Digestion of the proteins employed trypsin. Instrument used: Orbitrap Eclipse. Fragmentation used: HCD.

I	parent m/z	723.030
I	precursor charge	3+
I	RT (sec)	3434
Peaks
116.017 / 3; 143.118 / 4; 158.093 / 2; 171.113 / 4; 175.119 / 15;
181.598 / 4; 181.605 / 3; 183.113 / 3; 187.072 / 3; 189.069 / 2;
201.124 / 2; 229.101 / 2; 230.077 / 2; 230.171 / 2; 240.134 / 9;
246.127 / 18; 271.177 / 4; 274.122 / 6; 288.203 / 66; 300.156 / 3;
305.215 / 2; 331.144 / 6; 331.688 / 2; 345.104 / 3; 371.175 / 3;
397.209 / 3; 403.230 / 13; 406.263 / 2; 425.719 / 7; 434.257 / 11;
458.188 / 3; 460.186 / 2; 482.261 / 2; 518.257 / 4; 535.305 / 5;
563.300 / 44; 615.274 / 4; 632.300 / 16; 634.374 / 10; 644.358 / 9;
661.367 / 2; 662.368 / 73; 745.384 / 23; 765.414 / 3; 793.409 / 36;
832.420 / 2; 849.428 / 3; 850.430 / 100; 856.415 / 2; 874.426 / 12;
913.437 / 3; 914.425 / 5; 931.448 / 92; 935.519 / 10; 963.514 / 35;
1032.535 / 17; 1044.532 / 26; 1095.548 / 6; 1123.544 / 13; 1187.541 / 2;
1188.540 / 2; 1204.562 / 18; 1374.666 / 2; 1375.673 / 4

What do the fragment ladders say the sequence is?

The precursor's neutral mass is 2166.068 Da, given m/z 723.030 and charge 3+.

y series, C-terminal residue first, counted from water plus a proton (19.018):
y1 175.119: +156.101 = R
y2 288.203: +113.084 = L/I
y3 403.230: +115.027 = D
y4 518.257: +115.027 = D
y5 632.300: +114.043 = N
y6 745.384: +113.084 = L/I
y7 874.426: +129.042 = E
y8 931.448: +57.022 = G
y9 1044.532: +113.084 = L/I
y10 1204.562: +160.030 = C(+57.02)
y12 1374.666: +170.104 = maybe A + V, or G + L/I; order not shown
From the last y ion up to MH+: 792.41 = a gap (residues unknown)

In the b series, reading runs from the N-terminus and begins at a proton (1.007):
b1 434.257: +433.250 = E with the terminal +304.21
b2 563.300: +129.043 = E
b3 662.368: +99.068 = V
b4 793.409: +131.041 = M
b5 850.430: +57.021 = G
b6 963.514: +113.084 = L/I
b7 1123.544: +160.030 = C(+57.02)

The peptide comes out as (tmtpro)-EEVMGLC(cam)IGELNDDIR, calculated mass 2166.062 Da. Telling L from I takes more than these masses.

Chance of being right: 99%
Assigned peaks:
m/z 143.118: GL-CO internal
m/z 158.093: y(1)-NH3
m/z 171.113: GL internal
m/z 175.119: y(1)
m/z 187.072: GE internal
m/z 189.069: MG internal
m/z 230.077: ND internal
m/z 246.127: LC(cam)-CO internal
m/z 271.177: y(2)-NH3
m/z 274.122: LC(cam) internal
m/z 288.203: y(2)
m/z 300.156: IGE internal
m/z 305.215: whole tag
m/z 331.144: GLC(cam) internal
m/z 345.104: NDD internal
m/z 403.230: y(3)
m/z 406.263: a(1)
m/z 434.257: b(1)
m/z 458.188: LNDD internal
m/z 460.186: C(cam)IGE internal
m/z 518.257: y(4)
m/z 535.305: a(2)
m/z 563.300: b(2)
m/z 615.274: y(5)-NH3
m/z 632.300: y(5)
m/z 634.374: a(3)
m/z 644.358: b(3)-H2O
m/z 662.368: b(3)
m/z 745.384: y(6)
m/z 765.414: a(4)
m/z 793.409: b(4)
m/z 832.420: b(5)-H2O
m/z 850.430: b(5)
m/z 856.415: y(7)-H2O
m/z 874.426: y(7)
m/z 913.437: y(8)-H2O
m/z 914.425: y(8)-NH3
m/z 931.448: y(8)
m/z 935.519: a(6)
m/z 963.514: b(6)
m/z 1044.532: y(9)
m/z 1095.548: a(7)
m/z 1123.544: b(7)
m/z 1187.541: y(10)-NH3
m/z 1188.540: y(10)-NH3 isotope
m/z 1204.562: y(10)
m/z 1374.666: y(12)